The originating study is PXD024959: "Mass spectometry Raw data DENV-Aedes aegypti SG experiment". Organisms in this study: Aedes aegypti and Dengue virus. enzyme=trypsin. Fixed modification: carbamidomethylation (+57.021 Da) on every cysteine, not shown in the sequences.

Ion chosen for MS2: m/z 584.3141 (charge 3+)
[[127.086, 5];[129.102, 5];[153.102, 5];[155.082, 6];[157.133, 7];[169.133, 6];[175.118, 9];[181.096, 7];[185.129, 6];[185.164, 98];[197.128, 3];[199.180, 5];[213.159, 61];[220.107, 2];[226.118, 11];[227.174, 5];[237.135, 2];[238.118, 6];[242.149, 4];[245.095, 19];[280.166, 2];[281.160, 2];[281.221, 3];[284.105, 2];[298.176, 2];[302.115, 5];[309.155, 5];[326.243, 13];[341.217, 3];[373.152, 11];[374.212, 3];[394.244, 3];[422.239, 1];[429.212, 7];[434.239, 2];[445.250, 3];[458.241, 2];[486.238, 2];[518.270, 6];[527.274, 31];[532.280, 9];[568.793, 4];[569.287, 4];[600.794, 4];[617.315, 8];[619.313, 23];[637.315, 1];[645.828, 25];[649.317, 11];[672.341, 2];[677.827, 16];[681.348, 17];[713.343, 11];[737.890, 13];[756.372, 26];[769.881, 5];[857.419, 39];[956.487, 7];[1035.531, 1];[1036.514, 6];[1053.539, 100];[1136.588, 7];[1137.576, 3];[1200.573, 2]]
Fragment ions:
  175.118 y1 +R
  374.212 y3 +AQ
  445.250 y4 +A
  532.280 y5 +S
  619.313 y6 +S
  756.372 y7 +H
  857.419 y8 +T
  429.212 y8^2+
  956.487 y9 +V
  1053.539 y10 +P
  527.274 y10^2+
  1200.573 y11 +M[Oxidation]
  600.794 y11^2+
  649.317 y12^2+ +P
  677.827 y13^2+ +G
  713.343 y14^2+ +A
  769.881 y15^2+ +L
  213.159 b2 +VI
  326.243 b3 +L
  1035.531 y10-18
  1036.514 y10-17
  518.270 y10-18^2+
  568.793 y11-64^2+
  617.315 y12-64^2+
  645.828 y13-64^2+
  681.348 y14-64^2+
  737.890 y15-64^2+
  185.164 a2
  127.086 int(GP-28)
  155.082 int(GP)
  157.133 int(LA-28)
  169.133 int(PV-28)
  185.129 int(LA)
  197.128 int(PV)
  199.180 int(IL-28)
  226.118 int(AGP)
  227.174 int(IL)
  242.149 int(LAG)
  245.095 int(PM[Oxidation])
  280.166 int(PVT-18)
  298.176 int(PVT)
  302.115 int(GPM[Oxidation])
  373.152 int(AGPM[Oxidation])
Best match: VILAGPM[Oxidation]PVTHSSAAQR
Estimated probability: 0.99
Calculated monoisotopic mass: 1749.9196 Da; Bonds covered: 14 of 16; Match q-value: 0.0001; Neutral mass: 1749.920 Da; Order not shown by the fragments: V1-I2, A15-Q16